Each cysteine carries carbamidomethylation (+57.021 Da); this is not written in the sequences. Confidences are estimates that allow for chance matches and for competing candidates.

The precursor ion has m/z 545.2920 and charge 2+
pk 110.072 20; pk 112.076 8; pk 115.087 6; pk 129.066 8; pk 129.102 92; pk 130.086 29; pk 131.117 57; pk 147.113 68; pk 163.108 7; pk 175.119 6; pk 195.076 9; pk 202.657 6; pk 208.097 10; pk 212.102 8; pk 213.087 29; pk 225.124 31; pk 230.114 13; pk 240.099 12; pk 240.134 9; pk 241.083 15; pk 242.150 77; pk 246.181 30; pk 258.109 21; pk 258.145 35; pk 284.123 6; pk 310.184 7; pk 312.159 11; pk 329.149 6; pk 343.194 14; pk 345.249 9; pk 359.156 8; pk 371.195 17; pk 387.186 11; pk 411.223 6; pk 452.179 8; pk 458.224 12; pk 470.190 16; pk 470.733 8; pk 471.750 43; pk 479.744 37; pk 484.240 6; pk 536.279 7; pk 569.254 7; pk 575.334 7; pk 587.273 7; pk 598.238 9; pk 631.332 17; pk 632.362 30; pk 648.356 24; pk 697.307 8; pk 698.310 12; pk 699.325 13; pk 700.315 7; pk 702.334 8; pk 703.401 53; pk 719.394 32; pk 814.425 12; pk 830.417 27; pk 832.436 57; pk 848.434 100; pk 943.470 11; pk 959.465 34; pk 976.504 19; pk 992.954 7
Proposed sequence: IQESEEKVK
Match probability: 99%
Modified residues: none; Elemental formula: C46H80N12O18; Theoretical neutral mass: 1088.5714 Da; Mass error: -1.7 ppm; Bond coverage: 7 of 8; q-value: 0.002; Protein: Cilia- and flagella-associated protein HOATZ (HOATZ, Q6PI97); Protein positions: 101-109; Taxon: Homo sapiens; Observed mass: 1088.569 Da
Interpreted peaks: 147.113 [y1], 246.181 [y2], 632.362 [y5], 719.394 [y6], 848.434 [y7], 976.504 [y8], 242.150 [b2], 371.195 [b3], 458.224 [b4], 587.273 [b5], 943.470 [b8], 129.102 [y1-18], 130.086 [y1-17], 830.417 [y7-18], 959.465 [y8-17], 479.744 [y8-18^2], 225.124 [b2-17], 569.254 [b5-18], 343.194 [a3], 230.114 [int QE-28], 240.099 [int QE-18], 240.134 [int EK-18], 258.109 [int QE], 258.145 [int EK], 387.186 [int EEK]

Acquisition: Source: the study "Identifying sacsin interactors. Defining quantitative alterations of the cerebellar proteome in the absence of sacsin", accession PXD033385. The study's record names Homo sapiens and Mus musculus. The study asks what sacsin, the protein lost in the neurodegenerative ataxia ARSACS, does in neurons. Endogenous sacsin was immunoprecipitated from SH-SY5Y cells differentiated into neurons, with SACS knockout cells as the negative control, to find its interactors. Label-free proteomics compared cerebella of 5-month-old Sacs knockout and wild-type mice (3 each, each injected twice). Conditions of this sample: strain: C57BL/6; material: cerebellum; genotype: Sacs knockout; extract: whole tissue lysate (8 M urea); method: Orbitrap Exploris 480. Enzyme: trypsin. These are HCD spectra.